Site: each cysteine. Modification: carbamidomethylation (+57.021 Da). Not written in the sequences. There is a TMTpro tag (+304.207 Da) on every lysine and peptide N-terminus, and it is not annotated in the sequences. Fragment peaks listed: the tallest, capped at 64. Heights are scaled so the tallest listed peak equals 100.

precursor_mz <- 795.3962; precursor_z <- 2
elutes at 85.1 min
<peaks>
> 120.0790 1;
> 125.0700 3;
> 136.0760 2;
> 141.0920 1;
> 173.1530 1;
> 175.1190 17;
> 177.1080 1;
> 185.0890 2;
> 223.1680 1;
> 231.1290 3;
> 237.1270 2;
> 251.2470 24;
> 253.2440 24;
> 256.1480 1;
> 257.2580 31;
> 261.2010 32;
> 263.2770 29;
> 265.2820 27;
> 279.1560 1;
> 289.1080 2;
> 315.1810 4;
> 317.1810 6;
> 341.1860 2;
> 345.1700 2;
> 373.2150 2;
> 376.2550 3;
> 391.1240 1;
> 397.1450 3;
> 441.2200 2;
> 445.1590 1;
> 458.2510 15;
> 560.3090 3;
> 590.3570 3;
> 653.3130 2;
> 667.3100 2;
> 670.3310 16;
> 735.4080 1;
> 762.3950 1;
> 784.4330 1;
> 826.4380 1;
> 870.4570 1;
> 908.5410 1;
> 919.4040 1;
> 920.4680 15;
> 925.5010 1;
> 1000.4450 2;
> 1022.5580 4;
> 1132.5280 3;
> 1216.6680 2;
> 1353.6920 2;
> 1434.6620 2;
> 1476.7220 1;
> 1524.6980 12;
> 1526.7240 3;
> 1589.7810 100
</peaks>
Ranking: {"AVDSGADPDPWR": "good"}
Mods: only the fixed ones
Chemical formula: C63[13C]7H105N17[15N]2O23
Calculated monoisotopic mass: 1588.7806 Da
Share of listed intensity explained: 41%
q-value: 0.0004
Precursor neutral mass: 1588.778 Da
Order not fixed by the main ion series: V2-D3, S4-D7, P8-D9, P10-W11
Labelled peaks: y1 = 175.12 | b1 = 376.26 | y3-NH3 = 441.22 | y3 = 458.25 | b3 = 590.36 | y5-NH3 = 653.31 | y5 = 670.33 | b7 = 920.47 | y9 = 1000.45 | b9 = 1132.53 | p = 1589.78

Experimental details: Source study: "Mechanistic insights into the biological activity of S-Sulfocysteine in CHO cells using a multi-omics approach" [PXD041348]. Organism(s): Cricetulus griseus. Recorded for this sample: run type: fraction series; strain: CHO-K1 GS; material: cells; extract: tryptic peptides, high pH reversed-phase fraction; fraction: fraction 1. Protein cleavage by trypsin. The mass spectrometer was timsTOF Pro.